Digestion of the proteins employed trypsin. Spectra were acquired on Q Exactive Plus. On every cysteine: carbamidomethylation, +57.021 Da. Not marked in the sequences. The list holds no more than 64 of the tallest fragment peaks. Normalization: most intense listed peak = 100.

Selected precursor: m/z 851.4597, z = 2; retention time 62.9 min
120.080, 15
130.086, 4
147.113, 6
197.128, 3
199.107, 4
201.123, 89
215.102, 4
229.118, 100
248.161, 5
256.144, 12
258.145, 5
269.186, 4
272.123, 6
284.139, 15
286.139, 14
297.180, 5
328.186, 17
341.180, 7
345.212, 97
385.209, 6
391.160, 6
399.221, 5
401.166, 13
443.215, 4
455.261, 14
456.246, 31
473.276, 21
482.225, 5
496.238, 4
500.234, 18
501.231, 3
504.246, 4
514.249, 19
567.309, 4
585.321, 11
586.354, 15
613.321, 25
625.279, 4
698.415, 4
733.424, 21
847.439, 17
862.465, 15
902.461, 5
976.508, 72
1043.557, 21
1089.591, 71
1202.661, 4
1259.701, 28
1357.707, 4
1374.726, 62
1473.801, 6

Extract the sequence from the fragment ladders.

The uncharged mass of the precursor at m/z 851.4597 (2+) is 1700.905 Da.

y series, C-terminal end first, starting from the mass of water plus a proton (19.018):
y1 147.113: +128.095 = K
y2 248.161: +101.048 = T
y3 345.212: +97.051 = P
y4 473.276: +128.064 = Q
y5 586.354: +113.078 = L/I
y6 733.424: +147.070 = F
y7 862.465: +129.041 = E
y8 976.508: +114.043 = N
y9 1089.591: +113.083 = L/I
y10 1202.661: +113.070 = L/I
y11 1259.701: +57.040 = G
y12 1374.726: +115.025 = D
y13 1473.801: +99.075 = V
The whole peptide (MH+) lies 228.11 above the last y ion, matching a gap, perhaps D + L/I, or E + V, or M + P

b ladder, read from the N-terminal end, beginning with a proton (1.007):
b2 229.118: +228.111 = a gap, perhaps D + L/I, or E + V, or M + P
b3 328.186: +99.068 = V
b4 443.215: +115.029 = D
b5 500.234: +57.019 = G
b6 613.321: +113.087 = L/I
b(n) 1357.707: +744.386 = a gap (residues unknown)
Whole peptide (MH+, less water) minus the last b ion: 326.19 = a gap (residues unknown)

Reading, N- to C-terminus: <gap 228.111>VDGLLNEFLQPTK (unresolved stretches are given as masses). Any L could be I.

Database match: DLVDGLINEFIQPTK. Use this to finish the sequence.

The gap of 228.111 is DL, calculated 228.111.
Calculated mass 1700.899 Da; observed 1700.905 Da.

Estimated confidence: 0.99
Peak assignments:
120.080: imm. F
130.086: y1-17
147.113: y1
199.107: int(PT)
201.123: a2
215.102: int(VD)
229.118: b2
248.161: y2
272.123: int(VDG)
286.139: int(DGL)
328.186: b3
345.212: y3
385.209: int(LVDG)
391.160: int(NEF)
399.221: int(DGLI)
443.215: b4
455.261: y4-18
456.246: y4-17
473.276: y4
482.225: b5-18
500.234: b5
504.246: int(INEF)
585.321: a6
586.354: y5
613.321: b6
733.424: y6
862.465: y7
976.508: y8
1089.591: y9
1202.661: y10
1259.701: y11
1357.707: b12
1374.726: y12
1473.801: y13